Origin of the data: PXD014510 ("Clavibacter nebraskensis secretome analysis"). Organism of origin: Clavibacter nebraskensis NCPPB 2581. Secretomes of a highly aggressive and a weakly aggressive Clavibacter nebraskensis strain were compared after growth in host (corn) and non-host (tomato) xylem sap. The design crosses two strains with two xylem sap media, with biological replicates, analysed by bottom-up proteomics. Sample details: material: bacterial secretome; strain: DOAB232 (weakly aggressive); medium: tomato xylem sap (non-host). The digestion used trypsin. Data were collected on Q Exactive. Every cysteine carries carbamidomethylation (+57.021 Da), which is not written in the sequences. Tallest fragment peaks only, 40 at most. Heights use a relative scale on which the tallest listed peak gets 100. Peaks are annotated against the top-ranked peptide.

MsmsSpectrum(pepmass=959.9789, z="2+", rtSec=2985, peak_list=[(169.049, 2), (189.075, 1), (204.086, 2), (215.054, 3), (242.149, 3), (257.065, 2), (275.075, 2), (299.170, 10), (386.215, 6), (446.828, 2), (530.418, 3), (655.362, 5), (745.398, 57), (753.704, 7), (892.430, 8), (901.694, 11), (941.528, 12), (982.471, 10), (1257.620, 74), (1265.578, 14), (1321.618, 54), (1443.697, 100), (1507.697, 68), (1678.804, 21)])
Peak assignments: 386.215 y4, 745.398 y7 +PYV, 892.430 y8 +M[Oxidation], 1321.618 y13, 1507.697 y14 +W, 242.149 b2 +IQ, 299.170 b3 +G, 655.362 b6 +LWG, 1257.620 y13-CH4SO, 1443.697 y14-CH4SO
Best match: IQGLWGGSDIM[Oxidation]PYVGRPG, probability 90%
Elemental formula: C86H131N23O25S
Theoretical neutral mass: 1917.9407 Da
Precursor error: +1.3 ppm
Explained intensity: 81%
From protein: Conserved secreted protein, NPL/P60 family (CMN_00800, A0AAI8ZH03)
Position in protein: 425-442
Organism: Clavibacter nebraskensis
Observed mass: 1917.943 Da
Order not fixed by the main ion series: I1-Q2, G7-I10, P12-V14, G15-G18